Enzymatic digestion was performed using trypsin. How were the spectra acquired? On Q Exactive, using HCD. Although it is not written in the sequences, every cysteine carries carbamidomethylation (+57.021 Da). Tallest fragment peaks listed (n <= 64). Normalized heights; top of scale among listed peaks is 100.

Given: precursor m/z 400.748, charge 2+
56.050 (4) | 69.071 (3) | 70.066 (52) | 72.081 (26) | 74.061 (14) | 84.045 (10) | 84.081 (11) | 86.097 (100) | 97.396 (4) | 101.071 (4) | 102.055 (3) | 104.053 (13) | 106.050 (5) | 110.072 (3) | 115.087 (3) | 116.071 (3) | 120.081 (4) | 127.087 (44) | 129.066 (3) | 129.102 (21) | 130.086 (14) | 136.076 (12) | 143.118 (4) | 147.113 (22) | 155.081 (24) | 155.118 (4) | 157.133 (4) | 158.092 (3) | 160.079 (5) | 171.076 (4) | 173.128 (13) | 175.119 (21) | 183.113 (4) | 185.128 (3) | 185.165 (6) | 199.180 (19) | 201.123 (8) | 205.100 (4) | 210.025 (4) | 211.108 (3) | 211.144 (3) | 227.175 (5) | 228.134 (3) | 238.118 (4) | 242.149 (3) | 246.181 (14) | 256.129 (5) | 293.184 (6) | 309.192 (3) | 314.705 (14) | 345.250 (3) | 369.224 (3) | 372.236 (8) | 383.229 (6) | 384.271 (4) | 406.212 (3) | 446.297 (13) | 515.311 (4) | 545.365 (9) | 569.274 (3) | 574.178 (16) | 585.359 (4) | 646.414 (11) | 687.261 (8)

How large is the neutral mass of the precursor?
Mass (neutral) 799.481 Da, computed as (m/z − 1.00728) × 2.

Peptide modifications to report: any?
No reportable modification.

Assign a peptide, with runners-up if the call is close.
  GPTVTVVK | secure, 99%

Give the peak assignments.
147.113 is y1 | 246.181 is y2 | 345.250 is y3 | 446.297 is y4 | 545.365 is y5 | 646.414 is y6 | 372.236 is y7++ | 155.081 is b2 | 256.129 is b3 | 129.102 is y1-H2O | 130.086 is y1-NH3 | 314.705 is y6-H2O++ | 238.118 is b3-H2O | 127.087 is a2 | 228.134 is a3 | 70.066 is P immonium | 72.081 is V immonium | 74.061 is T immonium | 84.081 is K-NH3 immonium

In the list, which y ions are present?
y1, y2, y3, y4, y5, y6 and y7.

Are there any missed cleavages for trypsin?
No site was missed.